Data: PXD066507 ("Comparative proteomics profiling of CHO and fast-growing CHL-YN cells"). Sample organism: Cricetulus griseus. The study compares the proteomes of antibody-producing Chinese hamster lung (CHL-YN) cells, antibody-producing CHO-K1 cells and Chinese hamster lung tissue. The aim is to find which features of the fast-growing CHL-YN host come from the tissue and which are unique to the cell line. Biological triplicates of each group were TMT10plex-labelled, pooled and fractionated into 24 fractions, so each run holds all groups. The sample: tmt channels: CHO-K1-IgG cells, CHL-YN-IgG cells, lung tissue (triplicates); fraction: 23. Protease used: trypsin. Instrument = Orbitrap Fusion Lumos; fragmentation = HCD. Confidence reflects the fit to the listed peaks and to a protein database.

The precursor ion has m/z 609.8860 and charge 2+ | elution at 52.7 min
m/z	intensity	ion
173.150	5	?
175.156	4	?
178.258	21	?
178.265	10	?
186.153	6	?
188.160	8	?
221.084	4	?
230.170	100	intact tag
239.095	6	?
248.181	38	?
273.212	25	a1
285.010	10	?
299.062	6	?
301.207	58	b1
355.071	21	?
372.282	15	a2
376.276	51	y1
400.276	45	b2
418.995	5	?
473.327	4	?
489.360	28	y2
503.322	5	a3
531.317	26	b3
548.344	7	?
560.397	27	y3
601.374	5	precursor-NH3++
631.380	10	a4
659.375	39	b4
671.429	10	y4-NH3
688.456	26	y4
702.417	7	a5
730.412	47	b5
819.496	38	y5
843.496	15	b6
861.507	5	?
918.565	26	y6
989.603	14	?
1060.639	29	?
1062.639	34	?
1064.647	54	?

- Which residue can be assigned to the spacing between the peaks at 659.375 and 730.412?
  The residue matching the gap of 71.037 is alanine (A), residue mass 71.037.

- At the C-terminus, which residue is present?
  That is lysine (K).

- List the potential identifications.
  (+229.16)-AVMQALK(+229.16) (prob. 99%)

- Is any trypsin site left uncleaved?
  Zero missed sites.